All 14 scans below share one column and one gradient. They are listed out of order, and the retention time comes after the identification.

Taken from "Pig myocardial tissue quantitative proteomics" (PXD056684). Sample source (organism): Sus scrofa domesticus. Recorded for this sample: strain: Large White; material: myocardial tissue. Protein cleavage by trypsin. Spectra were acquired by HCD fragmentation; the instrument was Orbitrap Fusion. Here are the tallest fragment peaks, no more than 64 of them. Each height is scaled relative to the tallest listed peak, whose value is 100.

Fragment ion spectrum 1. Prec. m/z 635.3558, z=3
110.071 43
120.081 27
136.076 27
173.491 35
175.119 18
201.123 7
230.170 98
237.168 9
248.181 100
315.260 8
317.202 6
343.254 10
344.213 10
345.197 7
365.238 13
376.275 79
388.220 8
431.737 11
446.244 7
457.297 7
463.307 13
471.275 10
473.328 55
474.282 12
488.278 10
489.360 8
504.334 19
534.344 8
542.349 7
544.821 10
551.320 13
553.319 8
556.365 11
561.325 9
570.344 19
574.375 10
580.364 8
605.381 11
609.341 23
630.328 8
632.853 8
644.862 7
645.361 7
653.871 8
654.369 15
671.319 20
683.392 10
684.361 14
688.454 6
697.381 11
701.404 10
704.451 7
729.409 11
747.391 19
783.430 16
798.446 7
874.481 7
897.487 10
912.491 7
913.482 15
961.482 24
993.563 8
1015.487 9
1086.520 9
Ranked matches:
- [TMT6plex]-IAM[Oxidation]ADVDLNAATPK[TMT6plex], probability 99%
Peak identities: 230.170: cleaved tag; 237.168: y2++; 315.260: a1+; 343.254: b1+; 376.275: y1+; 473.328: y2+; 556.365: y3-H2O+; 561.325: b3+; 574.375: y3+; 683.392: b5-CH4SO+; 747.391: b5+; 897.487: b7-CH4SO+; 961.482: b7+
RT: 109.7 min

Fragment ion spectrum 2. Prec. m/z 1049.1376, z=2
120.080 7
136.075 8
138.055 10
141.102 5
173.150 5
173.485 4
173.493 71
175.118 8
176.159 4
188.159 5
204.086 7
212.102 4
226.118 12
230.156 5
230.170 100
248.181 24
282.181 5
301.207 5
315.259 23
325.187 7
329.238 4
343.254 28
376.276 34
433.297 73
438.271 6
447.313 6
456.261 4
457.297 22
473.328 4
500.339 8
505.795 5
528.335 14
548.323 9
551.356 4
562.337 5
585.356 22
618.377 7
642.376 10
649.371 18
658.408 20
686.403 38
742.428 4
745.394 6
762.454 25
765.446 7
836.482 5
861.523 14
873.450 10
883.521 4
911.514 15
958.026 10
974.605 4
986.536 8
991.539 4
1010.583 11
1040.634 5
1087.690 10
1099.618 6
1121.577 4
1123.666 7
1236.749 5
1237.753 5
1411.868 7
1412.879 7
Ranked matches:
- [TMT6plex]-INAGTPQVLLVLTDGK[TMT6plex], probability 99%
Peak identities: 226.118: int PQ; 230.170: cleaved tag; 315.259: a1+; 325.187: int PQV; 343.254: b1+; 376.276: y1+; 433.297: y2+; 438.271: int PQVL; 457.297: b2+; 500.339: a3+; 528.335: b3+; 548.323: y3+; 551.356: int PQVLL; 585.356: b4+; 649.371: y4+; 658.408: a5+; 686.403: b5+; 762.454: y5+; 765.446: b6-H2O+; 861.523: y6+; 883.521: a7+; 911.514: b7+; 974.605: y7+; 1010.583: b8+; 1087.690: y8+; 1123.666: b9+; 1236.749: b10+; 1237.753: b10+ isotope; 1411.868: y11+; 1412.879: y11+ isotope
RT: 224.0 min

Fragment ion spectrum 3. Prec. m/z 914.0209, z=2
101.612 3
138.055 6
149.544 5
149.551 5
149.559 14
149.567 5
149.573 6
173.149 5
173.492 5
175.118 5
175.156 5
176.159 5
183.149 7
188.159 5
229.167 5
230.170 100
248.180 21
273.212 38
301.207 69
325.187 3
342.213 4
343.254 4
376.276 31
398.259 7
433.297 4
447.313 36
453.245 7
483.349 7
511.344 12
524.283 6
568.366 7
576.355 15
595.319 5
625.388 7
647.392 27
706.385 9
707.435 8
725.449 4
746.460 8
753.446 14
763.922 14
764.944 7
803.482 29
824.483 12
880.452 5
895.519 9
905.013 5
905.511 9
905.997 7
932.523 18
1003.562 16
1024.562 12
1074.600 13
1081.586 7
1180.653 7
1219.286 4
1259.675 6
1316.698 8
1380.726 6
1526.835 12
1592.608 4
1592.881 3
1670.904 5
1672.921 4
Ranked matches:
- [TMT6plex]-APLGGQAAEGVAEAK[TMT6plex], probability 99%
Peak identities: 230.170: cleaved tag; 273.212: a1+; 301.207: b1+; 325.187: int PLGG; 376.276: y1+; 398.259: b2+; 447.313: y2+; 453.245: int PLGGQ; 483.349: a3+; 511.344: b3+; 524.283: int PLGGQA; 568.366: b4+; 576.355: y3+; 625.388: b5+; 647.392: y4+; 706.385: y13-H2O++; 725.449: a6+; 746.460: y5+; 753.446: b6+; 763.922: y14++; 803.482: y6+; 824.483: b7+; 895.519: b8+; 905.013: precursor-H2O++; 905.511: precursor-NH3++; 932.523: y7+; 1003.562: y8+; 1024.562: b9+; 1074.600: y9+; 1081.586: b10+; 1180.653: b11+; 1259.675: y11+; 1316.698: y12+; 1380.726: b13+; 1526.835: y14+
RT: 76.8 min

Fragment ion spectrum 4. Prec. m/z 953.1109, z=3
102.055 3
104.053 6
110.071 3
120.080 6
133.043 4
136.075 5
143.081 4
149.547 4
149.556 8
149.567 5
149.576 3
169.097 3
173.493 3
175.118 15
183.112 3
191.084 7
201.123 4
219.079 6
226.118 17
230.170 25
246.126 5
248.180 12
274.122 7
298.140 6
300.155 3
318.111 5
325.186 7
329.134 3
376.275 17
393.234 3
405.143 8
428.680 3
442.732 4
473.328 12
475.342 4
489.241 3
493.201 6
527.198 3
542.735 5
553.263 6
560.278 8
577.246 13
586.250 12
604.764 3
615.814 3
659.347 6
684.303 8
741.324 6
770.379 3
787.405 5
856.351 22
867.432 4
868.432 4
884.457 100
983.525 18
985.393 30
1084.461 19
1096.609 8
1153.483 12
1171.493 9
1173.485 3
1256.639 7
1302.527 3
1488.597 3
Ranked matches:
- [TMT6plex]-YC[Carbamidomethyl]MGDEVSMADLC[Carbamidomethyl]LVPQVANAER, probability 99%
Peak identities: 102.055: immonium E; 104.053: immonium M; 133.043: immonium C(cam); 136.075: immonium Y; 175.118: y1+; 191.084: int SM-CO; 219.079: int SM; 226.118: int PQ; 230.170: cleaved tag; 246.126: int LC[Carbamidomethyl]-CO; 274.122: int LC[Carbamidomethyl]; 300.155: int ADL; 318.111: int MAD; 325.186: int VPQ; 393.234: b1+; 405.143: int SMAD; 442.732: y8++; 489.241: y4+; 553.263: b2+; 560.278: y5+; 659.347: y6+; 684.303: b3+; 741.324: b4+; 770.379: y7-NH3+; 787.405: y7+; 856.351: b5+; 867.432: y8-NH3+; 868.432: y8-NH3+ isotope; 884.457: y8+; 983.525: y9+; 985.393: b6+; 1084.461: b7+; 1096.609: y10+; 1153.483: b8-H2O+; 1171.493: b8+; 1256.639: y11+; 1302.527: b9+; 1488.597: b11+
RT: 221.3 min

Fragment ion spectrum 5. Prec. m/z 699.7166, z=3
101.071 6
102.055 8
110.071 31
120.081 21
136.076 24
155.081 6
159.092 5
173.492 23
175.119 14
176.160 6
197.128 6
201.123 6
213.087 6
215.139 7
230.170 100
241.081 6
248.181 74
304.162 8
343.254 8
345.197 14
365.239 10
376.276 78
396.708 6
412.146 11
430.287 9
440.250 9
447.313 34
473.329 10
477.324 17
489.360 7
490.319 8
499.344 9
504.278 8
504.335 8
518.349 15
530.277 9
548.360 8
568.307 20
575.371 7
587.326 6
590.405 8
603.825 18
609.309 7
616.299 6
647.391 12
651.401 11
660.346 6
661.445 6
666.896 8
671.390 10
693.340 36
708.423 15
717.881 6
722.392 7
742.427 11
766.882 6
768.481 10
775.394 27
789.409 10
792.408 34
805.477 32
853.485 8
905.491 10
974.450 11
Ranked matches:
- [TMT6plex]-DGGAYVLTATNPGGFAK[TMT6plex], probability 99%
Peak identities: 120.081: immonium F; 136.076: immonium Y; 230.170: cleaved tag; 345.197: b1+; 376.276: y1+; 430.287: y2-NH3+; 447.313: y2+; 530.277: b4+; 651.401: y4+; 693.340: b5+; 708.423: y5+; 792.408: b6+; 805.477: y6+; 905.491: b7+
RT: 149.2 min

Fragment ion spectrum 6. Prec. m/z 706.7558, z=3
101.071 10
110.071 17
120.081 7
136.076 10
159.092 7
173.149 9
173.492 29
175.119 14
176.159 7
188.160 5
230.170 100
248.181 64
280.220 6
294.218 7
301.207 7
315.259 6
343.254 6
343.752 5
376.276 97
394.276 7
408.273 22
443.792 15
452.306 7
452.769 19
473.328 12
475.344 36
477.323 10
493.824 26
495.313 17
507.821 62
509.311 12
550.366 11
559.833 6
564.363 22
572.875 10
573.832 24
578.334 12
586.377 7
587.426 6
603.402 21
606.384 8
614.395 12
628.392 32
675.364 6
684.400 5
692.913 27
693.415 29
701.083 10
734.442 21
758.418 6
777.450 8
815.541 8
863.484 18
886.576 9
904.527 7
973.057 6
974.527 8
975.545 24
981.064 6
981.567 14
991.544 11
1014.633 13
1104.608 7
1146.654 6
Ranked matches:
- [TMT6plex]-K[TMT6plex]VEAQLQEMQVK[TMT6plex], probability 99%
Peak identities: 101.071: immonium Q; 230.170: cleaved tag; 294.218: b1++; 343.752: b2++; 376.276: y1+; 408.273: b3++; 443.792: b4++; 475.344: y2+; 507.821: b5++; 564.363: b6++; 586.377: y3-NH3+; 587.426: b1+; 603.402: y3+; 628.392: b7++; 684.400: b8-NH3++; 692.913: b8++; 693.415: b8++ isotope; 701.083: precursor-NH3+++; 734.442: y4+; 815.541: b3+; 863.484: y5+; 886.576: b4+; 991.544: y6+; 1014.633: b5+
RT: 82.8 min

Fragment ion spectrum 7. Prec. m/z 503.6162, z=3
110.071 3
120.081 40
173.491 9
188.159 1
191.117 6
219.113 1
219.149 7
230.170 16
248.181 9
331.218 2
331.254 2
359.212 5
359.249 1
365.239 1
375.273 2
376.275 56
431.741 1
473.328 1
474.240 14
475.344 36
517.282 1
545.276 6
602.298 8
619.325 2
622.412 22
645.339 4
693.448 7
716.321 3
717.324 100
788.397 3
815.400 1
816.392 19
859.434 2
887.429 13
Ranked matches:
- [TMT6plex]-EDAGDVAFVK[TMT6plex], probability 99%
Peak identities: 120.081: immonium F; 191.117: int AF-CO; 219.113: int AF; 230.170: cleaved tag; 331.218: a1+; 359.212: b1+; 359.249: y1-NH3+; 376.275: y1+; 474.240: b2+; 475.344: y2+; 517.282: a3+; 545.276: b3+; 602.298: b4+; 622.412: y3+; 693.448: y4+; 717.324: b5+; 788.397: a6+; 816.392: b6+; 859.434: a7+; 887.429: b7+
RT: 90.3 min

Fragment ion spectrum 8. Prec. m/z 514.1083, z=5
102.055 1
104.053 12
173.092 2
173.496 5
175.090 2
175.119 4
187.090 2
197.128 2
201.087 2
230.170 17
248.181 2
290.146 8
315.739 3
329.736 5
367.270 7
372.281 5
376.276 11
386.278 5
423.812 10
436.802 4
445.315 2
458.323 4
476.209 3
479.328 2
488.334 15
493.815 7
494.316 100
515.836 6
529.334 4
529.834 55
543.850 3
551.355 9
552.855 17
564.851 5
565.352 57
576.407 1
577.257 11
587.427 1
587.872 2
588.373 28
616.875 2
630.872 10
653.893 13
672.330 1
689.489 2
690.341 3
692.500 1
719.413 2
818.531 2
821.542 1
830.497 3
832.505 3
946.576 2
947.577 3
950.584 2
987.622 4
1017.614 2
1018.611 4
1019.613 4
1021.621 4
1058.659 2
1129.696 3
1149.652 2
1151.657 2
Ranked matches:
- [TMT6plex]-K[TMT6plex]AITDAAMMAEELK[TMT6plex]K[TMT6plex], probability 99%
Peak identities: 102.055: immonium E; 104.053: immonium M; 173.092: int AE-CO; 201.087: int AE; 230.170: cleaved tag; 329.736: b2++; 367.270: y2++; 376.276: y1+; 386.278: b3++; 423.812: y3++; 436.802: b4++; 479.328: y4-H2O++; 488.334: y4++; 494.316: b5++; 529.834: b6++; 543.850: y5-H2O++; 552.855: y5++; 565.352: b7++; 587.427: b1+; 588.373: y6++; 630.872: b8++; 653.893: y7++; 719.413: y8++; 987.622: b5+; 1058.659: b6+; 1129.696: b7+
RT: 137.5 min

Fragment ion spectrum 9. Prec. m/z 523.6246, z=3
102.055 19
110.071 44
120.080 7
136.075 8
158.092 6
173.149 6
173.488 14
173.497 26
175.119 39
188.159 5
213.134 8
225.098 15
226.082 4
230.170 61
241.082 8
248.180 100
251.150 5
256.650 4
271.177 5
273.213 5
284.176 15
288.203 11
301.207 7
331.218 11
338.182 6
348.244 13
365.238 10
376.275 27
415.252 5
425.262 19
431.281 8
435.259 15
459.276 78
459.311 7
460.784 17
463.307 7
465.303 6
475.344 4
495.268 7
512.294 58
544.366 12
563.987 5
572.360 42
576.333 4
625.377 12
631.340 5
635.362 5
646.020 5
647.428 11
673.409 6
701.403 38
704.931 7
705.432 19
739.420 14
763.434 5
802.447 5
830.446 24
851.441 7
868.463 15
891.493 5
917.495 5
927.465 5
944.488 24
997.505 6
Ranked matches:
- [TMT6plex]-TQLEENISHLR, probability 99%
Peak identities: 102.055: immonium E; 110.071: immonium H; 158.092: y1-NH3+; 175.119: y1+; 213.134: y3++; 225.098: int SH; 230.170: cleaved tag; 251.150: int HL; 256.650: y4++; 271.177: y2-NH3+; 288.203: y2+; 331.218: b1+; 338.182: int ISH; 425.262: y3+; 431.281: a2+; 459.276: b2+; 495.268: y4-NH3+; 512.294: y4+; 544.366: a3+; 572.360: b3+; 625.377: y5+; 673.409: a4+; 701.403: b4+; 739.420: y6+; 802.447: a5+; 830.446: b5+; 851.441: y7-NH3+; 868.463: y7+; 927.465: b6-NH3+; 944.488: b6+; 997.505: y8+
RT: 55.9 min

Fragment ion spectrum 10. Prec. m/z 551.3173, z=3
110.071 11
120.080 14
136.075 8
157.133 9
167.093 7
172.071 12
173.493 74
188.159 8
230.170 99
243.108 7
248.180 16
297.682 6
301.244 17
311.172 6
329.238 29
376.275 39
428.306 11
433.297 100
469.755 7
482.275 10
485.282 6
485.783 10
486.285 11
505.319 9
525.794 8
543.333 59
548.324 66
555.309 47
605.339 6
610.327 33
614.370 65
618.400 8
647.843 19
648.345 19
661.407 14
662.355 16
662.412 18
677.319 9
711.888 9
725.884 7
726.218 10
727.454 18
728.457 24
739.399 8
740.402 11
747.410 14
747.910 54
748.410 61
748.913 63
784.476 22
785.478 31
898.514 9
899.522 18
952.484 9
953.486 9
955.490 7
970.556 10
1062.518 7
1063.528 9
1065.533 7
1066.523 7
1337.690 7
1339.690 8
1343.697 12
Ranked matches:
- [TMT6plex]-VVSIFGNTGDGK[TMT6plex], probability 98%
Peak identities: 120.080: immonium F; 230.170: cleaved tag; 301.244: a1+; 329.238: b1+; 376.275: y1+; 428.306: b2+; 433.297: y2+; 548.324: y3+; 605.339: y4+; 662.355: y11++
RT: 139.7 min

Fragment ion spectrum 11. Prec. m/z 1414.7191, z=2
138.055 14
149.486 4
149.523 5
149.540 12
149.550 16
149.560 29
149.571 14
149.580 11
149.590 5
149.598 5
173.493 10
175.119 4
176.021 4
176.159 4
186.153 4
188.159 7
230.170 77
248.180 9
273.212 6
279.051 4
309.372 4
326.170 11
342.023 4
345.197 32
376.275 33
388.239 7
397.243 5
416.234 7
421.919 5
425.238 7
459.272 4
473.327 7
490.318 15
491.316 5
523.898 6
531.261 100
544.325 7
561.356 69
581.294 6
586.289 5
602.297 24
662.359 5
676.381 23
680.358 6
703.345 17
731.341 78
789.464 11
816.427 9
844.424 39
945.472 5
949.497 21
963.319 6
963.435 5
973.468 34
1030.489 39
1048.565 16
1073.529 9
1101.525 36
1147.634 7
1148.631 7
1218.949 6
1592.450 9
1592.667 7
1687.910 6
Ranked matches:
- [TMT6plex]-DADAEIEGAPASPLDVVC[Carbamidomethyl]LDANK[TMT6plex], probability 99%
Peak identities: 230.170: cleaved tag; 326.170: int PLD; 345.197: b1+; 376.275: y1+; 388.239: a2+; 416.234: b2+; 425.238: int PLDV; 490.318: y2+; 531.261: b3+; 544.325: y3-NH3+; 561.356: y3+; 581.294: int PASPLD; 602.297: b4+; 676.381: y4+; 703.345: a5+; 731.341: b5+; 789.464: y5+; 816.427: a6+; 844.424: b6+; 945.472: a7+; 949.497: y6+; 973.468: b7+; 1030.489: b8+; 1048.565: y7+; 1073.529: a9+; 1101.525: b9+; 1147.634: y8+; 1148.631: y8+ isotope
RT: 206.4 min

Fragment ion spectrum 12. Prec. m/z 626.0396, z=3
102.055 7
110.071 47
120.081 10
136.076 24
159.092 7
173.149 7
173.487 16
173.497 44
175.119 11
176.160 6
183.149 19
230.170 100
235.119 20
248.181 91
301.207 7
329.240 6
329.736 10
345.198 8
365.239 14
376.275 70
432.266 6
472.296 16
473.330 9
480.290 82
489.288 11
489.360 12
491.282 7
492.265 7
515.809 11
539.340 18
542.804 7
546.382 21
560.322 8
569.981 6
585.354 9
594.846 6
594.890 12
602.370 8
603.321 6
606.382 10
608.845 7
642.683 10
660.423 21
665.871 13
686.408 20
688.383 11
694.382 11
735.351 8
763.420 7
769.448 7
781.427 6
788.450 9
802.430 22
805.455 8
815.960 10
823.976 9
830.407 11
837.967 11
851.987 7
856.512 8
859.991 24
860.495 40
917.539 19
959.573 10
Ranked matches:
- [TMT6plex]-AK[TMT6plex]WDAWNGLK[TMT6plex], probability 99%
Peak identities: 159.092: immonium W; 230.170: cleaved tag; 301.207: b1+; 329.736: b2++; 376.275: y1+; 480.290: b4++; 489.360: y2+; 515.809: b5++; 546.382: y3+; 608.845: b6++; 660.423: y4+; 665.871: b7++; 694.382: b8++; 788.450: y9++; 917.539: y6+; 959.573: b4+
RT: 111.9 min

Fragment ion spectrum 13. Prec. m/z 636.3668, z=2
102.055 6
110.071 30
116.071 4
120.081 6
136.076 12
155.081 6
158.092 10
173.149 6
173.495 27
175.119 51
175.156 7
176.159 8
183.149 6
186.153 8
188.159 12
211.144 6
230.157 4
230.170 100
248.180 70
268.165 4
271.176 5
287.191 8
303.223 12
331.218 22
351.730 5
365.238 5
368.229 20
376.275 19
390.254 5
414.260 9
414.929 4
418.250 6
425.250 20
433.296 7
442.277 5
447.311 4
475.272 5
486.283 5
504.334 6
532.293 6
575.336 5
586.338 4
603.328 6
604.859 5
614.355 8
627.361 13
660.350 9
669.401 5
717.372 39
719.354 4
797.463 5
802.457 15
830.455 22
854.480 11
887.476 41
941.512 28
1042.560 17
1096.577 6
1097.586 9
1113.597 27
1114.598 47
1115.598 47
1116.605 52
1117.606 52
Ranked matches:
- [TMT6plex]-TSGGAGGLGPLR, probability 99%
Peak identities: 158.092: y1-NH3+; 175.119: y1+; 230.170: cleaved tag; 268.165: int LGP; 271.176: y2-NH3+; 303.223: a1+; 331.218: b1+; 368.229: y3-NH3+; 390.254: a2+; 418.250: b2+; 425.250: y4-NH3+; 442.277: y4+; 475.272: b3+; 532.293: b4+; 575.336: a5+; 603.328: b5+; 627.361: precursor-H2O++; 660.350: b6+; 669.401: y7+; 717.372: b7+; 797.463: y9+; 802.457: a8+; 830.455: b8+; 854.480: y10+; 887.476: b9+; 941.512: y11+
RT: 48.3 min

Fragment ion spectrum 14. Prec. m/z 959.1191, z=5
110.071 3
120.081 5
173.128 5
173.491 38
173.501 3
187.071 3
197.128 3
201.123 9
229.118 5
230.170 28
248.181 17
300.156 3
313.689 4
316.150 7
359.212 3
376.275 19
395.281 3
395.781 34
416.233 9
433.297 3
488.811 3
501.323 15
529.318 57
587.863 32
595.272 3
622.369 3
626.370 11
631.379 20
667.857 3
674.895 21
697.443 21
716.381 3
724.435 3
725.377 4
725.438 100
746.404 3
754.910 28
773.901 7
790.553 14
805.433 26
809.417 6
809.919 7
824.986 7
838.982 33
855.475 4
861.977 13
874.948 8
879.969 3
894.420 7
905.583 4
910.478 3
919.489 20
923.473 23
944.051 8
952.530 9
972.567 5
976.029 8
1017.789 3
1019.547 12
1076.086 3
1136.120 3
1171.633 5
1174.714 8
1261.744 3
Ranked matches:
- [TMT6plex]-EGIPVPPPDTSK[TMT6plex]PLGPDDAIDALSLDLTC[Carbamidomethyl]SSPTADGK[TMT6plex]K[TMT6plex], probability 99%
Peak identities: 173.128: int LS-CO; 187.071: int DA; 197.128: int PV; 201.123: int LS; 229.118: int ID; 230.170: cleaved tag; 300.156: int DAI; 316.150: int SLD; 359.212: b1+; 376.275: y1+; 395.781: y3++; 416.233: b2+; 488.811: y5++; 501.323: a3+; 529.318: b3+; 587.863: y7++; 595.272: int PPPDTS; 622.369: y8-H2O++; 626.370: b4+; 631.379: y8++; 674.895: y9++; 697.443: a5+; 725.438: b5+; 754.910: y10++; 790.553: y3+; 805.433: y11++; 838.982: b12++; 855.475: int PPDTSK[TMT6plex]; 861.977: y12++; 905.583: y4+; 910.478: y13-H2O++; 919.489: y13++; 944.051: b14++; 972.567: b15++; 976.029: y14++; 1019.547: y15++; 1076.086: y16++; 1136.120: b18++; 1171.633: b19++; 1174.714: y7+; 1261.744: y8+
RT: 220.5 min